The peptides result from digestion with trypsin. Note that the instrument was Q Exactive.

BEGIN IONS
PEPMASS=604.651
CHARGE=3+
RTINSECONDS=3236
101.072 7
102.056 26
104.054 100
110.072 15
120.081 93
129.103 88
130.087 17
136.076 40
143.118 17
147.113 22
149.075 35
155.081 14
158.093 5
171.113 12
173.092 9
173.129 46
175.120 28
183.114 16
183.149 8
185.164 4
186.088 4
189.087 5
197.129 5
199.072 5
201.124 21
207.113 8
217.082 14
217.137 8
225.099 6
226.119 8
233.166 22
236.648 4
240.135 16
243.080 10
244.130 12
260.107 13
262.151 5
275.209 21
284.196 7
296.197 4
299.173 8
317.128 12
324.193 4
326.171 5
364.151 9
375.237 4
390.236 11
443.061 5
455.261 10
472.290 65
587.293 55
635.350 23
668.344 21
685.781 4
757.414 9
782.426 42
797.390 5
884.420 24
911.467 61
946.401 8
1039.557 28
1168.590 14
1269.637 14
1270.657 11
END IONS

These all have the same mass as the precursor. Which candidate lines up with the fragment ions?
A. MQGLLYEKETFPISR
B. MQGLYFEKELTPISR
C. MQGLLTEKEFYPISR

Result: C, MQGLLTEKEFYPISR.

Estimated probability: 0.99
Peak assignments:
Q immonium 101.072
E immonium 102.056
M immonium 104.054
F immonium 120.081
Y immonium 136.076
int GL-CO 143.118
y1-NH3 158.093
int GL 171.113
int IS-CO 173.129
y1 175.120
int IS-H2O 183.114
int QG 186.088
int IS 201.124
y4(2+) 236.648
b2-NH3 243.080
b2 260.107
y2 262.151
int GLL 284.196
int QGL 299.173
b3 317.128
y3 375.237
y4-NH3 455.261
y4 472.290
y5 635.350
y6 782.426
y7 911.467
y8 1039.557
y9 1168.590
y10 1269.637